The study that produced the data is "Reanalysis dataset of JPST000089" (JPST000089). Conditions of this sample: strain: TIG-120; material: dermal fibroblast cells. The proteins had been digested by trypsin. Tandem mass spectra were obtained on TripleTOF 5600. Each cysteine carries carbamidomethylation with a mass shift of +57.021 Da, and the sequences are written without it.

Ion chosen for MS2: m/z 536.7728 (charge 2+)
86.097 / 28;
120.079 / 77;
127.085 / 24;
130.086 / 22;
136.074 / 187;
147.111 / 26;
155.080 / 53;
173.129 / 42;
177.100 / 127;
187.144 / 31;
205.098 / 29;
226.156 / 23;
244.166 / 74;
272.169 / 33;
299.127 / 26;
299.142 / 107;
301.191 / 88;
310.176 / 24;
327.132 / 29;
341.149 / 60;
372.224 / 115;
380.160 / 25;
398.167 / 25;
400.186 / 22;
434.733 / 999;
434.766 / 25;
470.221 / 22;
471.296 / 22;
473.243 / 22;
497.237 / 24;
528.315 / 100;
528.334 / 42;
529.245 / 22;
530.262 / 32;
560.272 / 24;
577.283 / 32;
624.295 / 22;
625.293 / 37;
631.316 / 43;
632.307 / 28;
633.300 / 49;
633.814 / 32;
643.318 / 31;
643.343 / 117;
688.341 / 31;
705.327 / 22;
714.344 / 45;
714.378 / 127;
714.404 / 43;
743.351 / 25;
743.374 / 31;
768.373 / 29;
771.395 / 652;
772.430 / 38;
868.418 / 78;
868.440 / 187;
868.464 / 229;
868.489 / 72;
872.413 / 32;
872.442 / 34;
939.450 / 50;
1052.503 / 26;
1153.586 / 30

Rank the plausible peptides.
GFPGADGVAGPK - very high

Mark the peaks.
147.111	y1
244.166	y2
301.191	y3
372.224	y4
471.296	y5
528.315	y6
643.343	y7
714.378	y8
771.395	y9
868.464	y10
434.733	y10²⁺
205.098	b2
130.086	y1-NH3
226.156	y2-H2O
177.100	a2
341.149	int. PGAD
398.167	int. PGADG
497.237	int. PGADGV
120.079	immonium F